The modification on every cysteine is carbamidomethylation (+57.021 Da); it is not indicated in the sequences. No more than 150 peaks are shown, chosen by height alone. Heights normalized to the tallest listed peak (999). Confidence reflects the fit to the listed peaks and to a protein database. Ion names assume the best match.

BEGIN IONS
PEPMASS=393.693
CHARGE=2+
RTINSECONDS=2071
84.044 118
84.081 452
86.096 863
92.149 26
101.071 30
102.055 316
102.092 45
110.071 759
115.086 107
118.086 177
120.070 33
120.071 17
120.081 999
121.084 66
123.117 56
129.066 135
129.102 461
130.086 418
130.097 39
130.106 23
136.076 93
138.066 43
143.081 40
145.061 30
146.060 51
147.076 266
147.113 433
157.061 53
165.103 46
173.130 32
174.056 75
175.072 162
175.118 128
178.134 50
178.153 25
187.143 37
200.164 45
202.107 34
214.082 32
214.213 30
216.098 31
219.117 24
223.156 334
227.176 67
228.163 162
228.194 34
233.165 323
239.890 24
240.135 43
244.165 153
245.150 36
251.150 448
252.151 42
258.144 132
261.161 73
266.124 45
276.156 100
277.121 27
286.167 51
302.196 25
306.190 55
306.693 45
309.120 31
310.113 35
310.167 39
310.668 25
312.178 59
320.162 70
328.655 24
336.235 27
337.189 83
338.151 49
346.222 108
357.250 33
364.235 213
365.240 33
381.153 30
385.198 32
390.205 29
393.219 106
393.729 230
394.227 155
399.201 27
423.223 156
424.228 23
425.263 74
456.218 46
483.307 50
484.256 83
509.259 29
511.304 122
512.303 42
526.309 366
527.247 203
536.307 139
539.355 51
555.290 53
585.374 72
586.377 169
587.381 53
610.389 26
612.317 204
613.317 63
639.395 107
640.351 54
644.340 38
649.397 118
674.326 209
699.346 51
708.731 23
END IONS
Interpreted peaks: 147.113 is y1 +K; 337.189 is y2 +W[Trp->Kynurenin]; 484.256 is y3 +F; 555.290 is y4 +A; 612.317 is y5 +G; 699.346 is y6 +S; 175.072 is b2 +SS; 129.102 is y1-H2O; 130.086 is y1-NH3; 320.162 is y2-NH3; 157.061 is b2-H2O; 214.082 is b3-H2O; 147.076 is a2; 216.098 is internal-SGA; 84.081 is imm K-NH3; 120.081 is imm F; 121.084 is imm F isotope; 130.106 is y1-H2O isotope; 613.317 is y5 isotope
First choice: SSGAFW[Trp->Kynurenin]K [0.90]
Modifications: oxidation to kynurenine on W6
Intensity explained: 30%
From protein: Zinc-alpha-2-glycoprotein (AZGP1, P25311)

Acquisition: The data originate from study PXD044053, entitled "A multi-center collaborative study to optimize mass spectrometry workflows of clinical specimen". Sample species: Homo sapiens. The peptides result from digestion with trypsin. Fragmented by HCD.